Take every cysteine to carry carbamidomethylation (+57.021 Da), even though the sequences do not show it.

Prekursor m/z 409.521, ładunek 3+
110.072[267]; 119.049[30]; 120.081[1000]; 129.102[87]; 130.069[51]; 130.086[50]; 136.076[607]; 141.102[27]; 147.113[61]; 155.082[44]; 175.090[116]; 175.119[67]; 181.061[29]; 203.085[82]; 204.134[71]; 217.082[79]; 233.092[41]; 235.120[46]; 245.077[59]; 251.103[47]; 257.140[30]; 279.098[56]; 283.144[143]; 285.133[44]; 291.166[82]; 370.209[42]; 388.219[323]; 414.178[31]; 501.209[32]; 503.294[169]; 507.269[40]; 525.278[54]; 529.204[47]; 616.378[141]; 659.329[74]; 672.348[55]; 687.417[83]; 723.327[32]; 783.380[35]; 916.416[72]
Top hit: FYDEFHPSGK, probability 99%
Modified residues: none; Theoretical neutral mass: 1225.5404 Da; Share of listed intensity explained: 77%; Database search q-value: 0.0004; Order taken from the database: F1-Y2, D3-E4
Fragment matches: y1 147.113 | y2 204.134 | y3 291.166 | y4 388.219 | y5 525.278 | y6 672.348 | y8 916.416 | y1-H2O 129.102 | y1-NH3 130.086 | y4-H2O 370.209 | y5-H2O 507.269 | y7-H2O 783.380 | a2 283.144 | internal DE-CO 217.082 | internal HP 235.120 | internal DE 245.077 | internal YD-CO 251.103 | internal FH-CO 257.140 | internal YD 279.098 | internal FH 285.133 | internal EFH 414.178 | internal DEFH 529.204 | imm(H) 110.072 | imm(F) 120.081 | imm(Y) 136.076

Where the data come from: The study covers Spodoptera frugiperda and Trichoplusia ni. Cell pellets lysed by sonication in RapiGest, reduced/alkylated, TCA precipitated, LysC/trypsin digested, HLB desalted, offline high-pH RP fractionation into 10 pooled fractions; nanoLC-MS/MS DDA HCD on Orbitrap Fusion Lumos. Sample conditions: strain: Sf21; material: cells; extract: tryptic peptides, high pH reversed-phase prefractionated; method: MaxQuant Andromeda peak list, HCD FTMS. Protease: trypsin. The software merged each recognised isotope cluster into one peak at charge 1.